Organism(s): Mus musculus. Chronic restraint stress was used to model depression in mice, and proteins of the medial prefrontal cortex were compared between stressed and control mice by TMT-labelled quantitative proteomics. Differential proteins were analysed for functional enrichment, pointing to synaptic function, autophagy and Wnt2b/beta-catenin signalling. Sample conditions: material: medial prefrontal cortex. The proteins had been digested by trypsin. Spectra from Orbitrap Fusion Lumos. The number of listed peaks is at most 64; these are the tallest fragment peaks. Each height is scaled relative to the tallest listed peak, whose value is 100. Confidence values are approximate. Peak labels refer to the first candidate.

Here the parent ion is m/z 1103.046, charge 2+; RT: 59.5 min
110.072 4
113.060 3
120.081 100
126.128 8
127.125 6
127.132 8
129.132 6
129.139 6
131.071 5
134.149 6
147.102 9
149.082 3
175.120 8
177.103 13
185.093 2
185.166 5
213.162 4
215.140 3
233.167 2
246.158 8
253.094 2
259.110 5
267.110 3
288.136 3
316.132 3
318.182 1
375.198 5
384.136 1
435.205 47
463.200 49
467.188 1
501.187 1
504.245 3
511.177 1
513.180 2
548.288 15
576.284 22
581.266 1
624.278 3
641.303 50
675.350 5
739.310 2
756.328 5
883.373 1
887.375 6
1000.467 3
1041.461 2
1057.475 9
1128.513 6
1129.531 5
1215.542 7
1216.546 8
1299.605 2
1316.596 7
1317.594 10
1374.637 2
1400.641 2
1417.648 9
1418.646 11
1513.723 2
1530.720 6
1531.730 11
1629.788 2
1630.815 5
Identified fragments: 110.072 -> H immonium, 120.081 -> F immonium, 175.120 -> y1, 185.166 -> internal-IV-CO, 213.162 -> internal-IV, 215.140 -> internal-LT, 246.158 -> y2, 253.094 -> internal-DH, 259.110 -> b2, 267.110 -> internal-HE, 288.136 -> a3, 316.132 -> b3, 318.182 -> internal-GFI, 375.198 -> y3, 384.136 -> internal-MDH, 435.205 -> a4, 463.200 -> b4, 467.188 -> internal-HEEA, 504.245 -> y4, 511.177 -> internal-DHEE, 513.180 -> internal-MDHE, 548.288 -> a5, 576.284 -> b5, 624.278 -> y5-NH3, 641.303 -> y5, 675.350 -> b6, 739.310 -> y6-NH3, 756.328 -> y6, 887.375 -> y7, 1000.467 -> y8, 1057.475 -> y9, 1128.513 -> y10, 1215.542 -> y11, 1216.546 -> y11 isotope, 1316.596 -> y12, 1317.594 -> y12 isotope, 1417.648 -> y13, 1418.646 -> y13 isotope, 1513.723 -> y14-NH3, 1530.720 -> y14, 1531.730 -> y14 isotope, 1629.788 -> y15
Leading candidate: Q[-17.0265]FGFIVLTTSAGIMDHEEAR, probability 65%; alternatively FQ[-17.0265]GFIVLTTSAGIMDHEEAR, probability 5%